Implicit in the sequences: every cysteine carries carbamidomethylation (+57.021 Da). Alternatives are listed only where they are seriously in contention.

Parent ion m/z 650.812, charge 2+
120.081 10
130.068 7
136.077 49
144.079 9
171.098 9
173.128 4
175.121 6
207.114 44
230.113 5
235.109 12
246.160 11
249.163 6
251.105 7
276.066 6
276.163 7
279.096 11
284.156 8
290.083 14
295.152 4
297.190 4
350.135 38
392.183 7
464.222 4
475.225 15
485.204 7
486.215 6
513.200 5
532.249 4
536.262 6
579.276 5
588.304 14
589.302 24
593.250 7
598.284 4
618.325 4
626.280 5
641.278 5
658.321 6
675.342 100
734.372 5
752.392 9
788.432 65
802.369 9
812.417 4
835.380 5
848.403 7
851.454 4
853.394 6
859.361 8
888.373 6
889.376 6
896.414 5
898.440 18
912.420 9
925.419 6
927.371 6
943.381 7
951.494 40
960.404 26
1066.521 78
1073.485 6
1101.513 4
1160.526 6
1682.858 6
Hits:
1. AYDYLSINDAR, confident, 99%
Modifications: none
Formula: C57H85N15O20
Matched intensity: 61%
Cleavages seen: 8 of 10
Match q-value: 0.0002
Measured neutral mass: 1299.609 Da
Order not shown by the fragments: A1-Y2, N8-D9
Identified fragments:
120.081 10 none
130.068 7 none
136.077 49 imm. Y
144.079 9 none
171.098 9 none
173.128 4 none
175.121 6 y1
207.114 44 a2
230.113 5 none
235.109 12 b2
246.160 11 y2
249.163 6 none
251.105 7 int(YD-28)
276.066 6 none
276.163 7 none
279.096 11 int(YD)
284.156 8 none
290.083 14 none
295.152 4 none
297.190 4 none
350.135 38 b3
392.183 7 int(DYL)
464.222 4 none
475.225 15 y4
485.204 7 a4
486.215 6 none
513.200 5 b4
532.249 4 none
536.262 6 none
579.276 5 none
588.304 14 y5
589.302 24 none
593.250 7 none
598.284 4 none
618.325 4 none
626.280 5 b5
641.278 5 none
658.321 6 y6-17
675.342 100 y6
734.372 5 none
752.392 9 none
788.432 65 y7
802.369 9 none
812.417 4 none
835.380 5 none
848.403 7 none
851.454 4 none
853.394 6 none
859.361 8 none
888.373 6 none
889.376 6 none
896.414 5 none
898.440 18 none
912.420 9 none
925.419 6 none
927.371 6 none
943.381 7 none
951.494 40 y8
960.404 26 none
1066.521 78 y9
1073.485 6 none
1101.513 4 none
1160.526 6 none
1682.858 6 none

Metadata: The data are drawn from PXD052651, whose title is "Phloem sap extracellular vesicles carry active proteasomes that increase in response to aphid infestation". Taxon: Cucumis melo var. momordica. The study characterises the proteome of extracellular vesicles isolated from melon phloem sap and asks how it changes in response to aphid infestation. Vesicle samples from aphid-infested and non-infested plants were analysed; each run holds two pooled samples, with two runs per condition. Digestion was done with trypsin. Spectra were acquired on TripleTOF 5600.